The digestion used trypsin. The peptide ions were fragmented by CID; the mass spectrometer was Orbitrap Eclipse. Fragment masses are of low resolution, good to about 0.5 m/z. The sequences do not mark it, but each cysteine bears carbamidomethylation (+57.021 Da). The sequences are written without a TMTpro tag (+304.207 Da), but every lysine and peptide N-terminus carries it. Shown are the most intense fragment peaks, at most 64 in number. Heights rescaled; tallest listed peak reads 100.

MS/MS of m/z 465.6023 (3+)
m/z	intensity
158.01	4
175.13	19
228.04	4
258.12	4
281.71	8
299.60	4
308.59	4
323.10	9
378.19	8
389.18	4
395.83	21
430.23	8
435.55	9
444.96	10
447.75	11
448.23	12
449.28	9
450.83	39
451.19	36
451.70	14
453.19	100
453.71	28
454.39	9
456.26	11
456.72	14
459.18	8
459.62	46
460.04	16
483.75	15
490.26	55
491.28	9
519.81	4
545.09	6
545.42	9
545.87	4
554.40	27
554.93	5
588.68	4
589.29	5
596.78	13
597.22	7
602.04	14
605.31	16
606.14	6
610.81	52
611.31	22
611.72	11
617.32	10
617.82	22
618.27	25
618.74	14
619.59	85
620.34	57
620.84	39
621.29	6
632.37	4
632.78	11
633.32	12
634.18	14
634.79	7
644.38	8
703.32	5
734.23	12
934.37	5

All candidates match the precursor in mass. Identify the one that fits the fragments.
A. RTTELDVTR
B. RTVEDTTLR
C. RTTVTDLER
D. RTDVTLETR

B, sequence RTVEDTTLR. Match counts for b and y ions: 6 for A, 11 for B, 7 for C and 6 for D.

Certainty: 0.99
Assignments:
y1-NH3: 158.01
y1: 175.13
b2^2: 281.71
y3: 389.18
b4^2: 395.83
b5^2: 453.19
prec-H2O^3: 459.62
y4: 490.26
y4 13C: 491.28
b7-H2O^2 or b2-NH3: 545.42
b7^2: 554.40
b8-H2O^2: 602.04
y5: 605.31
y5 13C: 606.14
b8^2: 610.81
a3: 633.32
b3-NH3: 644.38
y6: 734.23
y8: 934.37